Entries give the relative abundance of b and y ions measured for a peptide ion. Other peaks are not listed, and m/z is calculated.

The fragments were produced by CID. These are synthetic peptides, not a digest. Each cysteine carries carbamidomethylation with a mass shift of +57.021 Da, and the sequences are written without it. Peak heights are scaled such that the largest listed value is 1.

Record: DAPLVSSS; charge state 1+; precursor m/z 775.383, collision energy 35
(496.277,1.00) b5,
(589.319,0.96) y6,
(583.309,0.39) b6,
(397.208,0.30) b4,
(670.341,0.25) b7,
(379.182,0.15) y4,
(284.124,0.05) b3,
(280.114,0.02) y3,
(660.356,0.02) y7

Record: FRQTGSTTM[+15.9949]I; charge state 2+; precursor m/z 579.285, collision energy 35
(513.737,1.00) b9 2+,
(879.432,0.74) b8,
(505.750,0.70) y9 2+,
(279.137,0.41) y2,
(778.384,0.37) b7,
(533.283,0.29) b4,
(677.337,0.26) b6,
(380.185,0.24) y3,
(481.233,0.23) y4,
(590.305,0.21) b5,
(625.286,0.14) y6,
(854.392,0.14) y8,
(1026.467,0.14) b9,
(432.235,0.13) b3,
(304.177,0.11) b2,
(726.334,0.11) y7,
(568.265,0.09) y5,
(440.220,0.06) b8 2+

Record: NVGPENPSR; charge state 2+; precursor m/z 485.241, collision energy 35
(756.363,1.00) y7,
(214.119,0.30) b2,
(378.685,0.26) y7 2+,
(699.342,0.22) y6,
(428.220,0.11) y8 2+,
(359.204,0.08) y3,
(271.140,0.07) b3,
(350.175,0.05) y6 2+,
(473.247,0.04) y4,
(611.278,0.02) b6,
(497.235,0.01) b5

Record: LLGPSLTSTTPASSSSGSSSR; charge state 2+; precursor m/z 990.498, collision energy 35
(1009.454,1.00) y11,
(877.414,0.63) y19 2+,
(1399.630,0.34) y15,
(1110.502,0.33) y12,
(1298.582,0.33) y14,
(848.903,0.24) y18 2+,
(1211.550,0.17) y13,
(1400.727,0.13) b15,
(841.365,0.12) y9,
(754.333,0.10) y8,
(971.541,0.09) b10,
(667.301,0.06) y7,
(581.366,0.05) b6,
(682.413,0.04) b7,
(493.237,0.03) y5,
(580.269,0.03) y6,
(870.493,0.03) b9,
(912.402,0.03) y10,
(933.956,0.03) y20 2+,
(1512.714,0.03) y16,
(468.282,0.02) b5,
(769.445,0.02) b8,
(1139.631,0.02) b12,
(1226.663,0.02) b13,
(349.183,0.01) y3,
(456.704,0.01) y10 2+,
(800.376,0.01) y17 2+

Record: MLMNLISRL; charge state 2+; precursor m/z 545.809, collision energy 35
(480.289,1.00) y8 2+,
(488.319,0.45) y4,
(846.487,0.43) y7,
(375.235,0.32) y3,
(715.446,0.23) y6,
(245.132,0.18) b2,
(423.747,0.18) y7 2+,
(716.383,0.18) b6,
(603.299,0.17) b5,
(601.403,0.11) y5,
(959.571,0.11) y8,
(376.172,0.10) b3,
(288.203,0.09) y2,
(490.215,0.08) b4,
(358.227,0.02) y6 2+,
(803.415,0.02) b7

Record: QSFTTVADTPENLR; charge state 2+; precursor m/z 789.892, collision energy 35
(915.453,1.00) y8,
(628.341,0.63) y5,
(844.416,0.39) y7,
(729.389,0.32) y6,
(1014.521,0.23) y9,
(1115.569,0.13) y10,
(664.330,0.10) b6,
(850.394,0.10) b8,
(951.442,0.10) b9,
(1216.617,0.09) y11,
(735.367,0.05) b7,
(1363.685,0.05) y12,
(464.214,0.03) b4,
(531.289,0.03) y4,
(682.346,0.03) y12 2+,
(363.166,0.02) b3,
(402.246,0.02) y3,
(565.262,0.02) b5,
(1404.664,0.02) b13,
(1177.537,0.01) b11

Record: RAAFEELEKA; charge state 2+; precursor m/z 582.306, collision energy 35
(946.463,1.00) b8,
(817.420,0.40) b7,
(704.336,0.29) b6,
(218.150,0.11) y2,
(575.294,0.09) b5,
(460.277,0.07) y4,
(446.251,0.04) b4,
(537.783,0.04) b9 2+,
(347.193,0.03) y3,
(589.319,0.02) y5,
(352.672,0.01) b6 2+,
(409.214,0.01) b7 2+,
(1007.504,0.01) y9

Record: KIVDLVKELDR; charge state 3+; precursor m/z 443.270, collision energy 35
(600.353,1.00) y10 2+,
(543.811,0.63) y9 2+,
(532.273,0.32) y4,
(660.367,0.22) y5,
(330.687,0.21) y5 2+,
(403.230,0.11) y3,
(175.119,0.10) y1,
(494.277,0.09) y8 2+,
(456.282,0.08) b4,
(569.366,0.08) b5,
(668.434,0.08) b6,
(577.345,0.07) b10 2+,
(290.146,0.03) y2,
(380.222,0.03) y6 2+,
(759.436,0.03) y6,
(463.289,0.02) b8 2+,
(987.547,0.02) y8

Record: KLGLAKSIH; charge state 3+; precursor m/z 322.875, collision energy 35
(419.761,1.00) y8 2+,
(363.219,0.40) y7 2+,
(156.077,0.24) y1,
(356.193,0.19) y3,
(484.288,0.07) y4,
(278.166,0.05) y5 2+,
(334.708,0.05) y6 2+,
(242.186,0.04) b2,
(406.274,0.04) b8 2+,
(483.329,0.04) b5,
(555.325,0.04) y5,
(269.161,0.02) y2,
(306.216,0.02) b6 2+,
(412.292,0.02) b4

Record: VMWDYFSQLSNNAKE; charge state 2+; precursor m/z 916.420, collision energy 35
(662.310,1.00) y6,
(801.365,0.81) y13 2+,
(842.354,0.76) b6,
(1170.529,0.73) b9,
(990.485,0.72) y9,
(775.394,0.53) y7,
(1137.553,0.46) y10,
(575.278,0.39) y5,
(1057.445,0.36) b8,
(1556.684,0.31) b13,
(1300.617,0.26) y11,
(1257.561,0.22) b10,
(695.286,0.21) b5,
(1415.644,0.19) y12,
(461.235,0.14) y4,
(532.222,0.12) b4,
(903.453,0.12) y8,
(1371.604,0.11) b11,
(347.193,0.10) y3,
(1485.647,0.10) b12,
(276.155,0.09) y2,
(866.885,0.09) y14 2+,
(1601.723,0.08) y13,
(650.812,0.06) y11 2+,
(929.386,0.06) b7,
(417.195,0.05) b3,
(495.746,0.02) y9 2+,
(388.201,0.01) y7 2+,
(569.280,0.01) y10 2+

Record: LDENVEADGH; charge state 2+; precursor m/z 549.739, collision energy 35
(528.205,1.00) y5,
(870.359,0.43) y8,
(571.272,0.35) b5,
(399.162,0.31) y4,
(741.316,0.25) y7,
(627.273,0.21) y6,
(229.118,0.19) b2,
(472.204,0.16) b4,
(328.125,0.12) y3,
(700.315,0.12) b6,
(358.161,0.11) b3,
(435.683,0.11) y8 2+,
(886.379,0.09) b8,
(985.386,0.09) y9,
(213.098,0.07) y2,
(493.197,0.05) y9 2+,
(771.352,0.04) b7,
(371.162,0.02) y7 2+,
(314.140,0.01) y6 2+

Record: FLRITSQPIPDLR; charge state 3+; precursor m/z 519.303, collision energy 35
(500.283,1.00) y4,
(710.420,0.41) y6,
(423.745,0.40) b7 2+,
(355.713,0.34) y6 2+,
(846.483,0.32) b7,
(528.814,0.30) b9 2+,
(472.272,0.29) b8 2+,
(288.203,0.15) y2,
(634.854,0.12) b11 2+,
(463.259,0.07) y8 2+,
(648.375,0.07) y11 2+,
(250.645,0.05) y4 2+,
(631.393,0.04) b5,
(359.716,0.03) b6 2+,
(577.340,0.03) b10 2+,
(613.367,0.03) y5,
(691.396,0.03) b12 2+,
(718.425,0.03) b6,
(175.119,0.02) y1,
(417.261,0.02) b3,
(1056.620,0.02) b9,
(403.230,0.01) y3,
(419.743,0.01) y7 2+,
(570.325,0.01) y10 2+,
(704.917,0.01) y12 2+

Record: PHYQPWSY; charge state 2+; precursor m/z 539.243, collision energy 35
(526.241,1.00) b4,
(552.245,0.82) y4,
(809.373,0.39) b6,
(448.706,0.35) b7 2+,
(896.405,0.35) b7,
(182.081,0.26) y1,
(269.113,0.26) y2,
(235.119,0.08) b2,
(680.304,0.08) y5,
(623.294,0.07) b5,
(398.182,0.05) b3,
(405.190,0.05) b6 2+,
(455.193,0.04) y3,
(843.367,0.03) y6,
(312.150,0.01) b5 2+,
(490.717,0.01) y7 2+

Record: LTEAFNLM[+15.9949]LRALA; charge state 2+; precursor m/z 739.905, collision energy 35
(638.840,1.00) b11 2+,
(695.382,0.40) b12 2+,
(603.321,0.23) b10 2+,
(1276.672,0.09) b11,
(430.277,0.07) y4,
(1205.635,0.07) b10,
(543.361,0.06) y5,
(690.397,0.06) y6,
(917.524,0.06) y8,
(1049.534,0.05) b9,
(1064.592,0.05) y9,
(803.481,0.03) y7,
(936.450,0.03) b8,
(562.287,0.02) b5,
(632.840,0.02) y11 2+,
(676.330,0.02) b6,
(789.414,0.02) b7